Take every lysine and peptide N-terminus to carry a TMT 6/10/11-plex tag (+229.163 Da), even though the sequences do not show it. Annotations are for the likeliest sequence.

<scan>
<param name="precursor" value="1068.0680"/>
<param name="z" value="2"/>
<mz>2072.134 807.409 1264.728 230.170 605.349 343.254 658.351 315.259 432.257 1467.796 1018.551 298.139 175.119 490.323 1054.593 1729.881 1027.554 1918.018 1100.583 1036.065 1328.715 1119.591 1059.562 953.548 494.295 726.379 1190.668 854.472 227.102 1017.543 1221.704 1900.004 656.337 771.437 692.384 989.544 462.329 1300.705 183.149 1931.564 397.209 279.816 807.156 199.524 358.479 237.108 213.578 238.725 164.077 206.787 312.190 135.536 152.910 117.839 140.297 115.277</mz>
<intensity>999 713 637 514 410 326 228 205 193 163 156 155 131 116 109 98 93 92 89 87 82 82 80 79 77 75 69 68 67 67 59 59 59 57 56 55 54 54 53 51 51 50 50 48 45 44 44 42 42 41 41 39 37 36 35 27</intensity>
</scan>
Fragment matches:
mz,ion
175.119,y1
432.257,y4
658.351,y6
771.437,y7
1328.715,y12
343.254,b1
490.323,b2
605.349,b3
692.384,b4
807.409,b5
1017.543,b7
854.472,y8-CH4SO
1054.593,y10-CH4SO
1264.728,y12-CH4SO
1100.583,b8-H2O
1300.705,b10-CH4SO
315.259,a1
462.329,a2
989.544,a7
1036.065,parent-CH4SO++
1059.562,parent-NH3++
298.139,int. PEA
312.190,int. PIT
397.209,int. PEAV
230.170,cleaved tag
What it could be:
- LFDSDPITVM[+15.9949]IPEAVSR (prob. 0.99)
Intensity explained: 61%; Backbone bonds with an ion: 10 of 16; Neutral mass: 2134.121 Da; Residues the ladder does not order: P6-I7, T8-M10, P12-E13, A14-S16

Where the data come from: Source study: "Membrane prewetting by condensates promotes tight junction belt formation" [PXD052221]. Biological source: Canis lupus familiaris. The digesting enzyme was trypsin. These spectra were measured on Orbitrap Fusion Lumos.